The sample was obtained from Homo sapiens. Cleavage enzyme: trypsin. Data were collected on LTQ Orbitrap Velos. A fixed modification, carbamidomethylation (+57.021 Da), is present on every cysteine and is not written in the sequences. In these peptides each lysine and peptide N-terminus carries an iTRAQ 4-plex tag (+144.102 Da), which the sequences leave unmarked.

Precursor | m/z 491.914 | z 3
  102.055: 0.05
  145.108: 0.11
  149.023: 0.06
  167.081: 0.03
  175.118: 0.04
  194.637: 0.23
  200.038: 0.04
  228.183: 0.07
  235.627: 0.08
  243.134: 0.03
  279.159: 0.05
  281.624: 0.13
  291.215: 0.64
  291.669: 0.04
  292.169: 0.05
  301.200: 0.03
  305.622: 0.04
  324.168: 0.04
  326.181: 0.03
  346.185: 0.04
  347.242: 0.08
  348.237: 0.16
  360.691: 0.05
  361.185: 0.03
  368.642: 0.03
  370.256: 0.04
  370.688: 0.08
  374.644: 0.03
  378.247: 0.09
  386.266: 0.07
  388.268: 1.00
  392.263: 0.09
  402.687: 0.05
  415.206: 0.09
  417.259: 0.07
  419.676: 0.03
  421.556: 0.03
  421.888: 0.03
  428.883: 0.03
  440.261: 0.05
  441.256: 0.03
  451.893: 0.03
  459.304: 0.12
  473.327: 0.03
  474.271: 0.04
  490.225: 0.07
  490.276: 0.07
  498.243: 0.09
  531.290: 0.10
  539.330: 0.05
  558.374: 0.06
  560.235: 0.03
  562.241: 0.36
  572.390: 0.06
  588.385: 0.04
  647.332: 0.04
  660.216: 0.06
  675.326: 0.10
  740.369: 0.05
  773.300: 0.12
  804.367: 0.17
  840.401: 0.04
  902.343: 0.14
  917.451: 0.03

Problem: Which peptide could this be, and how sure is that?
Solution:
* SNS[Phospho]M[Oxidation]LELAPK: good, 95%

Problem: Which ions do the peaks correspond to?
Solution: immonium E (102.055), tag ion (145.108), y2²⁺ (194.637), internal LE (243.134), y1 (291.215), b2 (346.185), y2-H2O (370.256), y2 (388.268), b3-H3PO4 (415.206), y3 (459.304), b4-H3PO4 (562.241), y4 (572.390), b4 (660.216), b5-H3PO4 (675.326), b5 (773.300), b6-H3PO4 (804.367), b6 (902.343), b7-H3PO4 (917.451)

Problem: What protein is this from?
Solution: Cingulin (CGN, Q9P2M7), residues 153 to 162.